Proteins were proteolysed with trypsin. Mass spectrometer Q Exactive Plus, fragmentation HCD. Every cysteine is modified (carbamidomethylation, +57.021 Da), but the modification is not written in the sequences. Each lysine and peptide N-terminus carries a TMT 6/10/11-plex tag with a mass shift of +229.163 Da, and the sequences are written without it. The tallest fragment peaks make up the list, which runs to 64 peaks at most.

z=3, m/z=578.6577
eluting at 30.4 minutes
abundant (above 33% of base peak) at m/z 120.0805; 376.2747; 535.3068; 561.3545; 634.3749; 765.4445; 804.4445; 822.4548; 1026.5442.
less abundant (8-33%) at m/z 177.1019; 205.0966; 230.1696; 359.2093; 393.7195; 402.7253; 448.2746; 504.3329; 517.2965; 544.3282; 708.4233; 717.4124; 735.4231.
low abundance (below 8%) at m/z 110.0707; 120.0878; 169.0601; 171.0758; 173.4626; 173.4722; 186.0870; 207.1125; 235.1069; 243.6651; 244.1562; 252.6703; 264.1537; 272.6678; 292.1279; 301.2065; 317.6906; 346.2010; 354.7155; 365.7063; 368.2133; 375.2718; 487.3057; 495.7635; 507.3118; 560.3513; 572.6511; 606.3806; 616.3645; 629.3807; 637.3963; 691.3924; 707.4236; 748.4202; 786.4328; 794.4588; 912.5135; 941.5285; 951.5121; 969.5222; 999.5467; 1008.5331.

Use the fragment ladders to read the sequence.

The precursor, m/z 578.6577 with charge state 3+, has neutral mass 1732.951 Da.

y series, reading in from the C-terminus, initial value water plus a proton (19.018):
y1 376.2747: +357.2569 = K(+229.16)
y2 504.3329: +128.0582 = Q
y3 561.3545: +57.0216 = G
y4 708.4233: +147.0688 = F
y5 765.4445: +57.0212 = G
y6 912.5135: +147.0690 = F
y7 999.5467: +87.0332 = S
Beyond the last y ion, up to the whole peptide (MH+): 734.41 = a gap (residues unknown)

Series: b; read from: N-terminus; start: a proton (1.007):
b1 301.2065: +300.1992 = A with the terminal +229.16
b2 448.2746: +147.0681 = F
b3 535.3068: +87.0322 = S
b4 634.3749: +99.0681 = V
b5 735.4231: +101.0482 = T
b6 822.4548: +87.0317 = S
b7 969.5222: +147.0674 = F
b8 1026.5442: +57.0220 = G

The peptide in the match is AFSVTSFGFGQK, at 1732.955 Da by calculation.

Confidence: near certain, 99%
Explained peaks: 120.0805 imm(F); 177.1019 internal FG-CO; 186.0870 internal GQ; 205.0966 internal FG; 207.1125 internal FS-CO; 230.1696 tag ion; 235.1069 internal FS; 244.1562 y_2-NH3++; 252.6703 y_2++; 272.6678 y_3-NH3++; 292.1279 internal SFG; 301.2065 b_1; 346.2010 y_4-NH3++; 354.7155 y_4++; 376.2747 y_1; 448.2746 b_2; 487.3057 y_2-NH3; 504.3329 y_2; 507.3118 a_3; 517.2965 b_3-H2O; 535.3068 b_3; 544.3282 y_3-NH3; 561.3545 y_3; 572.6511 precursor-H2O+++; 606.3806 a_4; 616.3645 b_4-H2O; 634.3749 b_4; 691.3924 y_4-NH3; 707.4236 a_5; 708.4233 y_4; 717.4124 b_5-H2O; 735.4231 b_5; 748.4202 y_5-NH3; 765.4445 y_5; 794.4588 a_6; 804.4445 b_6-H2O; 822.4548 b_6; 912.5135 y_6; 941.5285 a_7; 951.5121 b_7-H2O; 969.5222 b_7; 999.5467 y_7; 1008.5331 b_8-H2O; 1026.5442 b_8